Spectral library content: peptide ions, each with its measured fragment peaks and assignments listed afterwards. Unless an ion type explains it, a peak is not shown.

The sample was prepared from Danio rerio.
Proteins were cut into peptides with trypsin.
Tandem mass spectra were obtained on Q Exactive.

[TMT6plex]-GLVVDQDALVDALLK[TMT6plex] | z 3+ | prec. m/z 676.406
• 1027.562 → 506 (b8)
• 999.571 → 55 (a8)
• 956.526 → 680 (b7)
• 887.573 → 146 (y6)
• 788.508 → 256 (y5)
• 713.441 → 519 (b5)
• 673.482 → 299 (y4)
• 602.445 → 316 (y3)
• 598.413 → 999 (b4)
• 499.344 → 942 (b3)
• 489.360 → 654 (y2)
• 471.351 → 80 (a3)
• 400.276 → 248 (b2)
• 376.276 → 903 (y1)
• 359.119 → 321 (internal DQD)
• 300.156 → 47 (internal DAL)
• 244.093 → 318 (internal DQ)
• 230.170 → 256 (tag ion)
• 215.103 → 76 (internal VD)
• 101.071 → 53 (Q immonium)
Confidence: firm